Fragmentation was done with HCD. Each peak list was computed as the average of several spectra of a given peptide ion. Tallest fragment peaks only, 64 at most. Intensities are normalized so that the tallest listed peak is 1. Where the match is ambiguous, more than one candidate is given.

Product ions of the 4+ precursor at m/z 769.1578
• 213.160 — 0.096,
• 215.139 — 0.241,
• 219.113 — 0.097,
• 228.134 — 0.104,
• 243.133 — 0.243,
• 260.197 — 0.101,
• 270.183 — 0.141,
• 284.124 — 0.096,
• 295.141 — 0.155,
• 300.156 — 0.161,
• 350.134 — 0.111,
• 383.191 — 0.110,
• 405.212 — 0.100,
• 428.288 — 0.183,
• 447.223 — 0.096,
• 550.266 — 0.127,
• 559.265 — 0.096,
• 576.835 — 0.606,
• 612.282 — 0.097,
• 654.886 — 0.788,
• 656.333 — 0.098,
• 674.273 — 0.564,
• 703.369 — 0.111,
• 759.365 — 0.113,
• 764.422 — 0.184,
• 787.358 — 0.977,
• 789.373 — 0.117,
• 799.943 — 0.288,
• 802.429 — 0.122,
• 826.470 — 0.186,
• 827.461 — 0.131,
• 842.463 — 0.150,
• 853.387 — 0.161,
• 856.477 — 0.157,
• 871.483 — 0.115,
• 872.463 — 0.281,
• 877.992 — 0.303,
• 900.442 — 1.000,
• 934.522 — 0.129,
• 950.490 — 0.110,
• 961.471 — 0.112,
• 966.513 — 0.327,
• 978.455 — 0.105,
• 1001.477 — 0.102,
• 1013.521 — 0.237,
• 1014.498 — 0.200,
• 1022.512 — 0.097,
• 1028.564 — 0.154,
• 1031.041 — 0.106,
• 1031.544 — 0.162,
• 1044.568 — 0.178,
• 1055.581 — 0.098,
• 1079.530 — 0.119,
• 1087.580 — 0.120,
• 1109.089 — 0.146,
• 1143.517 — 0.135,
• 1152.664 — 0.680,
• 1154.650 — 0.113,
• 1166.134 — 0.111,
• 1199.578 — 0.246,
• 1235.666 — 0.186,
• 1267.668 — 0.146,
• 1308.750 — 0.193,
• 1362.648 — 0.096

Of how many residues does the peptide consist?
The peptide is 28 residues long.

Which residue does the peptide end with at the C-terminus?
K, lysine.

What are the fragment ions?
y_2 +LK at 260.197; y_4 +PA at 428.288; y_10 at 1055.581; y_11 +P at 1152.664; y_11++ at 576.835; y_12 +D at 1267.668; y_14++ +FL at 764.422; y_15++ +A at 799.943; y_16++ +I at 856.477; y_18++ +GY at 966.513; y_19++ +E at 1031.041; y_20++ +L at 1087.580; b_6 at 674.273; b_7 +L at 787.358; b_8 +I at 900.442; b_9 +L at 1013.521; b_11 +EG at 1199.578; b_12 +Y at 1362.648; b_17++ at 961.471; y_19-NH3++ at 1022.512; b_18-NH3++ at 1001.477; a_7 at 759.365; int(LE-CO) at 215.139; int(AF) at 219.113; int(LE) at 243.133; int(LEG) at 300.156; int(EGY) at 350.134; int(GYIA) at 405.212; int(AFLD) at 447.223; y_19++ isotope at 1031.544

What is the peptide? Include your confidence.
RADESDLILEGYIAFLDPPKETTAPALK, probability 99%

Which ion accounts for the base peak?
m/z 900.442 is b_8: the first 8 residues (RADESDLI), charge 1+.

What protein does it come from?
Magnesium-transporting ATPase, P-type 1 (mgtA, P0ABB8), residues 529 to 556.

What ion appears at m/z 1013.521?
m/z 1013.521 is due to b_9, that is, the first 9 residues (RADESDLIL), charge 1+.

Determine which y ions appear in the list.
y2, y4, y10, y11, y12, y14, y15, y16, y18, y19 and y20.